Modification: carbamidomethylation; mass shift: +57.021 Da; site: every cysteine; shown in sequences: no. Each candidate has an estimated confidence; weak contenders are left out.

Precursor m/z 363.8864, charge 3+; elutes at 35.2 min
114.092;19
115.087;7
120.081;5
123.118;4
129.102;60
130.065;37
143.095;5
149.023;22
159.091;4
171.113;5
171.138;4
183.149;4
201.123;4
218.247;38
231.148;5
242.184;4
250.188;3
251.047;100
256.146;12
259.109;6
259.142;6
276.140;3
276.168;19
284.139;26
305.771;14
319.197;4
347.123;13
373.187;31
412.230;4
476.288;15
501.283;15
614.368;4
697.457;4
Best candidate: KFSLLKPWA [99%]
Modified residues: none
Chemical formula: C55H84N12O11
Error: -0.8 ppm
Backbone bonds with an ion: 4 of 8
Protein: Extracellular glycoprotein lacritin (LACRT, Q9GZZ8)
Protein positions: 130-138
Taxon: Homo sapiens
Annotation:
114.092;19 <unknown>
115.087;7 <unknown>
120.081;5 <immonium F>
123.118;4 <unknown>
129.102;60 <unknown>
130.065;37 <unknown>
143.095;5 <unknown>
149.023;22 <unknown>
159.091;4 <immonium W>
171.113;5 <unknown>
171.138;4 <unknown>
183.149;4 <unknown>
201.123;4 <unknown>
218.247;38 <unknown>
231.148;5 <unknown>
242.184;4 <unknown>
250.188;3 <unknown>
251.047;100 <unknown>
256.146;12 <unknown>
259.109;6 <unknown>
259.142;6 <b2-NH3>
276.140;3 <unknown>
276.168;19 <b2>
284.139;26 <unknown>
305.771;14 <unknown>
319.197;4 <unknown>
347.123;13 <unknown>
373.187;31 <y3>
412.230;4 <unknown>
476.288;15 <b4>
501.283;15 <y4>
614.368;4 <y5>
697.457;4 <unknown>

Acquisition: The sample is from Homo sapiens. The study characterises the protein composition of HDL particles isolated from plasma of non-diabetic hemodialysis patients and compares it with HDL from healthy potential kidney donors. Label-free quantification identifies HDL proteins that are more or less abundant in hemodialysis patients. Sample conditions: material: HDL from plasma; clinical group: healthy control (potential kidney donor). Proteins were digested with trypsin. Run on Q Exactive.